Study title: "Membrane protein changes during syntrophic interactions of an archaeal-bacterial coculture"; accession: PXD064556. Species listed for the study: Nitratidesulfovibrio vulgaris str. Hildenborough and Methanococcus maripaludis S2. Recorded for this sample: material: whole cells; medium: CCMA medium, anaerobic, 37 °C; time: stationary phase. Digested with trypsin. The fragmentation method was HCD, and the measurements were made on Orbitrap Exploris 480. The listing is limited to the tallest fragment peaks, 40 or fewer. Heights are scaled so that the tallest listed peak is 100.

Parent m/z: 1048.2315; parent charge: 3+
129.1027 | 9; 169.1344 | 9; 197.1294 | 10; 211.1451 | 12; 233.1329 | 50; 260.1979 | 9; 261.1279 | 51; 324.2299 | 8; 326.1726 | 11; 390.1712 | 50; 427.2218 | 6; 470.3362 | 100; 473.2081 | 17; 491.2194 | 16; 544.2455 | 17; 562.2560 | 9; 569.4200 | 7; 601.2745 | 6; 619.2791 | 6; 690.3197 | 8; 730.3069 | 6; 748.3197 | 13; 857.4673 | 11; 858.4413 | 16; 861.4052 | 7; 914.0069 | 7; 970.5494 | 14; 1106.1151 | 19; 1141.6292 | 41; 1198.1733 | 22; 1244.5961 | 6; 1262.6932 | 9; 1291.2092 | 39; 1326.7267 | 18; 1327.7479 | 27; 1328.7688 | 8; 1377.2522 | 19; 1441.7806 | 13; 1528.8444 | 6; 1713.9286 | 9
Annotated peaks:
y(2)+ +IK: 260.20
y(4)+ +PL: 470.34
y(14)+: 1528.84
y(16)+ +NA: 1713.93
y(16)++: 857.47
y(17)++ +I: 914.01
y(18)++ +L: 970.55
y(21)++ +DGV: 1106.12
y(22)++ +A: 1141.63
y(23)++ +I: 1198.17
y(24)++ +E: 1262.69
y(25)++ +G: 1291.21
y(26)++ +A: 1326.73
y(27)++ +T: 1377.25
b(2)+ +M[+15.9949]L: 261.13
b(3)+ +E: 390.17
b(4)+ +T: 491.22
b(5)+ +A: 562.26
b(6)+ +G: 619.28
b(7)+ +E: 748.32
b(8)+ +I: 861.41
y(1)-H2O+: 129.10
b(2)-CH4SO+: 197.13
b(3)-CH4SO+: 326.17
b(4)-CH4SO+: 427.22
b(4)-H2O+: 473.21
b(5)-H2O+: 544.25
b(6)-H2O+: 601.27
b(7)-H2O+: 730.31
a(2)+: 233.13
PL internal: 211.15
PLI internal: 324.23
Peptide call: M[+15.9949]LETAGEIADGVLINASNPKDFEAAVPLIK - 90%
Calculated mass: 3141.6268 Da; Cleavages seen: 14 of 29; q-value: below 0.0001; Protein: 5,10-methylenetetrahydromethanopterin reductase (mer, Q6M159); Protein positions: 155-184; Neutral mass: 3141.673 Da; Residues whose order the peaks leave open: M1-L2, D10-V12, N15-A16, S17-V26, P27-L28, I29-K30